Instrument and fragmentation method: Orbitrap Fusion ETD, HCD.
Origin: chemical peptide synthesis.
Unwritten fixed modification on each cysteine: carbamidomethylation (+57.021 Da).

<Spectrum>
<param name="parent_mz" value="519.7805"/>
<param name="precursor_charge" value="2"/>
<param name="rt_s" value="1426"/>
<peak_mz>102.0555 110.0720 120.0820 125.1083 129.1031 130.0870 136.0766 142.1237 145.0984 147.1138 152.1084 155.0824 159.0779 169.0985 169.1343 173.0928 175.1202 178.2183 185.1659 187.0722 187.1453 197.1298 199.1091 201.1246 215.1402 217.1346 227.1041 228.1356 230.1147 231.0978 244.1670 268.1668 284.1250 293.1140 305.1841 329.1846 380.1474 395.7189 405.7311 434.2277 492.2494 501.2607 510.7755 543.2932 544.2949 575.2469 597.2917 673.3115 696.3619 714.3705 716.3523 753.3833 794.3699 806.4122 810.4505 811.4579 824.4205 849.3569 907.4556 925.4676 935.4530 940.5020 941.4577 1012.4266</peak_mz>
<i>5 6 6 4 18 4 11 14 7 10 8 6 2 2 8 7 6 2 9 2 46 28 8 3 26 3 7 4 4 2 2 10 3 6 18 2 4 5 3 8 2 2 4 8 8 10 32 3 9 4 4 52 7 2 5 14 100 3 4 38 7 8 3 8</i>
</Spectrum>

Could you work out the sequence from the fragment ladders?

A precursor at m/z 519.7805 with charge 2+ means a neutral mass of 1037.546 Da.

From a start of water plus a proton (19.018), the y ions read from the C-terminal end:
y1 147.1138: +128.0960 = K
y3 305.1841: +158.0703 = a gap that could be A + S, or G + T
y4 434.2277: +129.0436 = E
y5 597.2917: +163.0640 = Y
y6 696.3619: +99.0702 = V
y7 753.3833: +57.0214 = G
y8 824.4205: +71.0372 = A
y9 925.4676: +101.0471 = T
The last y ion falls 113.09 short of MH+, which corresponds to L/I

These steps get as far as LTAGVYE<gap 158.0703>K, leaving the gaps open. Read L as L or I.

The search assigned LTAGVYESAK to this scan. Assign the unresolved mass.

SA weighs 158.069, for the gap of 158.0703.
Calculated mass 1037.539 Da; observed 1037.546 Da.

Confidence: 0.99
Peaks accounted for:
- y8+, 824.4205
- y7+, 753.3833
- a2+, 187.1453
- y9+, 925.4676
- y5+, 597.2917
- b2-H2O+, 197.1298
- b2+, 215.1402
- y3+, 305.1841
- y1-H2O+, 129.1031
- immonium Y, 136.0766
- y1+, 147.1138
- b3-H2O+, 268.1668
- y6+, 696.3619
- y4+, 434.2277
- internal-TA-CO, 145.0984
- internal-TA, 173.0928
- internal-TA-H2O, 155.0824
- internal-YE, 293.1140
- immonium E, 102.0555
- y9-H2O+, 907.4556
- internal-TAG, 230.1147
- y1-NH3+, 130.0870
- parent-H2O++, 510.7755
- internal-YES, 380.1474
- internal-AGV, 228.1356
- y2-NH3+, 201.1246
- internal-TAGV, 329.1846
- y8-H2O+, 806.4122
- internal-SA, 159.0779